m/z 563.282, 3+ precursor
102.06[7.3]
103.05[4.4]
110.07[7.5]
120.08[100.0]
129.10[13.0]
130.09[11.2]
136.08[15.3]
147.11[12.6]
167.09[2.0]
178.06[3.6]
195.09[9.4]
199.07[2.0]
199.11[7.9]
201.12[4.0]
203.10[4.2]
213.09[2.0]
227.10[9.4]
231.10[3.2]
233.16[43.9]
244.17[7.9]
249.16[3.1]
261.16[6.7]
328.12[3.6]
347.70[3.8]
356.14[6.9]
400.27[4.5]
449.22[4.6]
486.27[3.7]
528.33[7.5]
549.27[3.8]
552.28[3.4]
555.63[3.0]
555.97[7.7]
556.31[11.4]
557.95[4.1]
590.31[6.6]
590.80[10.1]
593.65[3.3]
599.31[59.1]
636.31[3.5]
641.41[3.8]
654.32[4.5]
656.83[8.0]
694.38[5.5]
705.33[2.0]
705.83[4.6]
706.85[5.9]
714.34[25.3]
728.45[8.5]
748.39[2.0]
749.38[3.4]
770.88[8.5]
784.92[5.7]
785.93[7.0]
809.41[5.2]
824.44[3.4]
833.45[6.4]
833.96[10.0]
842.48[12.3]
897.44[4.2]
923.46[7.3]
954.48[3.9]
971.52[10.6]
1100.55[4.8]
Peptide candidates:
1. FLDDPEENSLQRPK 0.99
Monoisotopic mass: 1686.8213 Da
Backbone bonds with an ion: 12 of 13
Source protein: Afadin (AFDN, P55196)
Location: 745-758
Precursor neutral mass: 1686.824 Da
Assigned peaks: 147.11 [y1], 244.17 [y2], 400.27 [y3], 528.33 [y4], 641.41 [y5], 728.45 [y6], 842.48 [y7], 971.52 [y8], 486.27 [y8 2+], 599.31 [y10 2+], 656.83 [y11 2+], 714.34 [y12 2+], 770.88 [y13 2+], 261.16 [b2], 129.10 [y1-H2O], 130.09 [y1-NH3], 590.31 [y10-H2O 2+], 590.80 [y10-NH3 2+], 705.33 [y12-H2O 2+], 705.83 [y12-NH3 2+], 233.16 [a2], 199.11 [internal PE-CO], 201.12 [internal SL], 213.09 [internal DP], 227.10 [internal PE], 328.12 [internal DDP], 356.14 [internal PEE], 102.06 [immonium E], 120.08 [immonium F]

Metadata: The sample material stems from Homo sapiens. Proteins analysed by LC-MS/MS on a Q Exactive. Fragmentation technique: HCD.